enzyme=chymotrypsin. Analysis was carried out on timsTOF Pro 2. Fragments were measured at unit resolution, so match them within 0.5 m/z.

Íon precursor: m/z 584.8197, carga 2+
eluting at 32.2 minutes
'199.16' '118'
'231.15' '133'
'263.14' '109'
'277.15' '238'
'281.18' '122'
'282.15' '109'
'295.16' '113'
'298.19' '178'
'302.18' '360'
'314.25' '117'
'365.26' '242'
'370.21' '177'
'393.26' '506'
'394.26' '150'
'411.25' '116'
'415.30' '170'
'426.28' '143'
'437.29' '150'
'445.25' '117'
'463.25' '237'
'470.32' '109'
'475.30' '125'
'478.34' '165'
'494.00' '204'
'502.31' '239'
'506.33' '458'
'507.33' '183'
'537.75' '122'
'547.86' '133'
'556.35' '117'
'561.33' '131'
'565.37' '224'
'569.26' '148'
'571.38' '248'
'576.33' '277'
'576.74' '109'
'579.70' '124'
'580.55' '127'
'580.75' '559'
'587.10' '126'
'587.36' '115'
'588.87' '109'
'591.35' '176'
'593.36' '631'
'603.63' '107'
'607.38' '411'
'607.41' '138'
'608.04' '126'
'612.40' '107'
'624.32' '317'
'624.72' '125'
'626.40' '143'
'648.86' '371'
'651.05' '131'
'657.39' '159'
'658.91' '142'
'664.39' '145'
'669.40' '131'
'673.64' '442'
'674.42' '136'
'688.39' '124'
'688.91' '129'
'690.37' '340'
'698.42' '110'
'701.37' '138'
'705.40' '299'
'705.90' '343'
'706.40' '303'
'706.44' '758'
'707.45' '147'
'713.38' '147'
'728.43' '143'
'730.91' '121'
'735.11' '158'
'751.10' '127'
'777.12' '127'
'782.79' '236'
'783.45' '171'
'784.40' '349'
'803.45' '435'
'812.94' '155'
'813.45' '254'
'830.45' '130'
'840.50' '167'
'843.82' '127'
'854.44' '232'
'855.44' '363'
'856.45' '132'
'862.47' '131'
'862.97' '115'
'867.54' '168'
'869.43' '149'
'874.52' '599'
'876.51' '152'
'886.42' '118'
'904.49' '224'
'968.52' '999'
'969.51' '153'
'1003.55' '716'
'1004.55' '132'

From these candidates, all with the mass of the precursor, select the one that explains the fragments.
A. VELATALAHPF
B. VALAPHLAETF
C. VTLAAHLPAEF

C; VTLAAHLPAEF. The b and y ions that match come to 5 for A, 5 for B and 15 for C.

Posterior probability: 99%
Peak assignments: 277.15 = y2-H2O+; 295.16 = y2+; 314.25 = b3+; 445.25 = y4-H2O+; 463.25 = y4+; 576.33 = y5+; 593.36 = b6+; 688.39 = b7-H2O+; 706.44 = b7+; 707.45 = b7+ iso1; 713.38 = y6+; 784.40 = y7+; 803.45 = b8+; 855.44 = y8+; 856.45 = y8+ iso1; 874.52 = b9+; 968.52 = y9+; 969.51 = y9+ iso1; 1003.55 = b10+; 1004.55 = b10+ iso1